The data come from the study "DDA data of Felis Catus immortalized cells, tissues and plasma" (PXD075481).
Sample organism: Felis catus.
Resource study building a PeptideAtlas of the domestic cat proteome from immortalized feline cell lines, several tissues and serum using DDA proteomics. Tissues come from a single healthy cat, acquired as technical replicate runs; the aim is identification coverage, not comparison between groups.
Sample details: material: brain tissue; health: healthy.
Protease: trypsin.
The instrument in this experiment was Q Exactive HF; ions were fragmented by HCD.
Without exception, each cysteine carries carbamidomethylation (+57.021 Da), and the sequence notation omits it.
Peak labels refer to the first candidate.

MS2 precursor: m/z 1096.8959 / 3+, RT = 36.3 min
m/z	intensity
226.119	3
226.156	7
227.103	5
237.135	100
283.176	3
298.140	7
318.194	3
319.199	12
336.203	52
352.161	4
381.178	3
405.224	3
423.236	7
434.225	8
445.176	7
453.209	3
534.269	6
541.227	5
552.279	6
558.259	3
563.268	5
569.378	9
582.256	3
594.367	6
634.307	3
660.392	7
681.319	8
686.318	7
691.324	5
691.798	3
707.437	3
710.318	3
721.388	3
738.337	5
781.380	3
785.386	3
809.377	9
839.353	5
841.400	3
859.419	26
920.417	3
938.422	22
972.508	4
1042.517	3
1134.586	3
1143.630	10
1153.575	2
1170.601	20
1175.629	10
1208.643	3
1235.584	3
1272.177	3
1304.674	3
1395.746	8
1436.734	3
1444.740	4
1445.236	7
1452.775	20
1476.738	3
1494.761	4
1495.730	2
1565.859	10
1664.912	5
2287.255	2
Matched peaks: y3 at 319.199; y4 at 434.225; y5 at 563.268; y6 at 634.307; y7 at 691.324; y9 at 859.419; y10 at 972.508; y12 at 1170.601; y14 at 1395.746; y15 at 1452.775; y16 at 1565.859; y17 at 1664.912; y23^2 at 1175.629; y29^2 at 1476.738; b2 at 237.135; b3 at 336.203; b4 at 423.236; b5 at 552.279; b6 at 681.319; b7 at 738.337; b8 at 809.377; b9 at 938.422; b13^2 at 691.798; y9-H2O at 841.400; y12-NH3 at 1153.575; y29-CH4SO^2 at 1444.740; b3-H2O at 318.194; b4-H2O at 405.224; b5-H2O at 534.269; b9-H2O at 920.417; a8 at 781.380; int(PAG) at 226.119; int(PK) at 226.156; int(EP) at 227.103; int(GPK) at 283.176; int(AEP) at 298.140; int(PEAM[+15.9949]) at 445.176; int(HVSE) at 453.209; int(PAGAED) at 541.227; int(PEAM[+15.9949]L) at 558.259; int(PEAM[+15.9949]LQ) at 686.318; y29-CH4SO^2 13C at 1445.236
Hits:
1. VHVSEEGAEPEAM[+15.9949]LQVLGPKPTLPAGAEDTAK at M+1 (90%)
Modified residues: oxidation on M13 | Theoretical neutral mass: 3286.6391 Da | Matched intensity: 83% | Backbone bonds with an ion: 21 of 31 | Observed mass: 3287.666 Da (M+1 peak)